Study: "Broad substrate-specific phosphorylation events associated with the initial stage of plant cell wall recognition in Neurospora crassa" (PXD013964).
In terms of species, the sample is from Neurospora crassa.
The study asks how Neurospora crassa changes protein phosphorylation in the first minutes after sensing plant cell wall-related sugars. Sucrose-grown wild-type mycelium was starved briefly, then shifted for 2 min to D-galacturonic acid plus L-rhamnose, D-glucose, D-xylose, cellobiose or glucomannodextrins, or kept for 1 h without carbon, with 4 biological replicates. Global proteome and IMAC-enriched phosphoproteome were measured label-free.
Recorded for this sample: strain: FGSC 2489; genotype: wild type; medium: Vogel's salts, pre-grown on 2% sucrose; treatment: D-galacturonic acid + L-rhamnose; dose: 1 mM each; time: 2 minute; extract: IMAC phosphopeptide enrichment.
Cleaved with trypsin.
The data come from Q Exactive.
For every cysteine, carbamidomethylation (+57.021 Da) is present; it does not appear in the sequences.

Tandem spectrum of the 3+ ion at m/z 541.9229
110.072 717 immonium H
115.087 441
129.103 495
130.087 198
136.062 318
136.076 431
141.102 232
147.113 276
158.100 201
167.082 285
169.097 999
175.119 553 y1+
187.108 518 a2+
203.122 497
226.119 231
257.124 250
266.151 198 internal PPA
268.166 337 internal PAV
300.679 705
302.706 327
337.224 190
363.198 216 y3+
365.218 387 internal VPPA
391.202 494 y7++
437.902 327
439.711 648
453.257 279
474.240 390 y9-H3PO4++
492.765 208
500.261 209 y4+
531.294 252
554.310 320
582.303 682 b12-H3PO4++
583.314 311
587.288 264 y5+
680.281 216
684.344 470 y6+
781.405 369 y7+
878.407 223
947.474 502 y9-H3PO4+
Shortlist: {"DVPPAVPS[+79.9663]PPSHSTR": "confident, 99%"}
PTMs: phosphorylation on S8 | Chemical formula: C67H107N20O25P | Calculated monoisotopic mass: 1622.7454 Da | Explained intensity: 42% | Source protein: RNA polymerase II holoenzyme cyclin-like subunit (NCU11252, A7UW89) | Residues: 38-52 | Organism: Neurospora crassa | Order taken from the database: D1-S8, S13-T14